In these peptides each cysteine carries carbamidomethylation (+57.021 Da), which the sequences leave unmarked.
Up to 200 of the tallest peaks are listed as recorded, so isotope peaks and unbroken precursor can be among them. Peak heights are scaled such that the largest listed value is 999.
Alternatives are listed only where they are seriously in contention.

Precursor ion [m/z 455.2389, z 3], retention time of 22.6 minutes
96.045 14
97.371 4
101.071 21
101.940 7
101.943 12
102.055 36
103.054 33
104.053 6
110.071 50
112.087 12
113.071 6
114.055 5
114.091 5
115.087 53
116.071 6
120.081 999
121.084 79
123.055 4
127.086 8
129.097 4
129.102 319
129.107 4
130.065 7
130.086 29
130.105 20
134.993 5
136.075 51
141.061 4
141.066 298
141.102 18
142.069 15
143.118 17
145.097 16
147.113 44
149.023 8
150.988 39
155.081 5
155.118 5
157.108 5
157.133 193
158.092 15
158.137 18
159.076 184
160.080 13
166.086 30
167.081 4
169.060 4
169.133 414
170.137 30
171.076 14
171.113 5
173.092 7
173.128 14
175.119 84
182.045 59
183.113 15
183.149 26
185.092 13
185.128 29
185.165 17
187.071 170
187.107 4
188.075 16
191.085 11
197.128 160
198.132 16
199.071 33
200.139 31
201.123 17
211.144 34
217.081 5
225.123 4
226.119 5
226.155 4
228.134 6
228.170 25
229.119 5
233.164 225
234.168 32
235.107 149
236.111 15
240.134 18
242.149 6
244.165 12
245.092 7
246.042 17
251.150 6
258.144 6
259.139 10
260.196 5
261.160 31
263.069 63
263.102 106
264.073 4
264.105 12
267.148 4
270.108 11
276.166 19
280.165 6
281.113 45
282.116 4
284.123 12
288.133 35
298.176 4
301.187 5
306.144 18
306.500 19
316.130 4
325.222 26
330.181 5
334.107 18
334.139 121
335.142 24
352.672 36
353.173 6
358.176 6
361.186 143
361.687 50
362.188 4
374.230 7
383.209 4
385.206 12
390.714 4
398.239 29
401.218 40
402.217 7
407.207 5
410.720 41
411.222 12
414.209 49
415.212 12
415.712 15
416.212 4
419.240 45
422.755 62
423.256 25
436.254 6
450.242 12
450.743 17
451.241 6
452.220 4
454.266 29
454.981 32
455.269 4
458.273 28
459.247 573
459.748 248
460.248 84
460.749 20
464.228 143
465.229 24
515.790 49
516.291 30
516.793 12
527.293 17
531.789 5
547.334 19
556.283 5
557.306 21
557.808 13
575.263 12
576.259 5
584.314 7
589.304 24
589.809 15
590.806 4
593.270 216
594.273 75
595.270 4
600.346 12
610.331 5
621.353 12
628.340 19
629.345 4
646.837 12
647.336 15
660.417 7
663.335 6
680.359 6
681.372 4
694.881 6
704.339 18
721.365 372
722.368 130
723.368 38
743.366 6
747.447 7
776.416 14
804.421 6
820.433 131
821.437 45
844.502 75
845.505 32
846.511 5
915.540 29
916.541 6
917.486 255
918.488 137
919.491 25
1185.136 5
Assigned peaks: 175.119: y(1) +R; 276.166: y(2) +T; 407.207: y(3) +M; 464.228: y(4) +G; 593.270: y(5) +E; 721.365: y(6) +K; 361.186: y(6)++; 820.433: y(7) +V; 410.720: y(7)++; 917.486: y(8) +P; 459.247: y(8)++; 515.790: y(9)++ +I; 646.837: y(11)++ +DF; 187.071: b(2) +AD; 334.139: b(3) +F; 450.743: b(8)++; 157.108: y(1)-H2O; 158.092: y(1)-NH3; 259.139: y(2)-NH3; 575.263: y(5)-H2O; 288.133: y(5)-H2O++; 704.339: y(6)-NH3; 352.672: y(6)-NH3++; 450.242: y(8)-H2O++; 169.060: b(2)-H2O; 316.130: b(3)-H2O; 159.076: a(2); 306.144: a(3); 169.133: internal-PV-CO; 183.149: internal-IP-CO; 197.128: internal-PV; 211.144: internal-IP; 228.170: internal-VK; 233.164: internal-FI-CO; 235.107: internal-DF-CO; 240.134: internal-KE-H2O; 258.144: internal-KE; 261.160: internal-FI; 263.102: internal-DF; 325.222: internal-PVK; 454.266: internal-PVKE; 102.055: Imm-E; 104.053: Imm-M; 112.087: Imm-R-NH3; 120.081: Imm-F; 121.084: Imm-F isotope; 160.080: a(2) isotope; 170.137: internal-PV-CO isotope; 188.075: b(2) isotope; 198.132: internal-PV isotope; 234.168: internal-FI-CO isotope; 236.111: internal-DF-CO isotope; 264.105: internal-DF isotope; 335.142: b(3) isotope; 353.173: y(6)-NH3++ isotope; 361.687: y(6)++ isotope; 362.188: y(6)++ 2nd isotope; 411.222: y(7)++ isotope; 451.241: b(8)++ isotope; 455.269: internal-PVKE isotope; 459.748: y(8)++ isotope; 460.248: y(8)++ 2nd isotope; 460.749: y(8)++ 3rd isotope; 465.229: y(4) isotope; 516.291: y(9)++ isotope; 516.793: y(9)++ 2nd isotope; 594.273: y(5) isotope; 647.336: y(11)++ isotope; 722.368: y(6) isotope; 723.368: y(6) 2nd isotope; 821.437: y(7) isotope; 918.488: y(8) isotope; 919.491: y(8) 2nd isotope
Suggested sequence: ADFIPVKEGMTR
Match probability: 99%
Formula: C60H98N16O18S | Error: -1.2 ppm | Residues the ladder does not order: none

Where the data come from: Source organism: Roseburia intestinalis L1-82. Recorded for this sample: strain: L1-82; genome: PRJNA30005; medium: YCFA with 0.5% glucose; time: mid-exponential phase. The digest was prepared with trypsin. For these measurements the instrument was Q Exactive and fragmentation was done by HCD.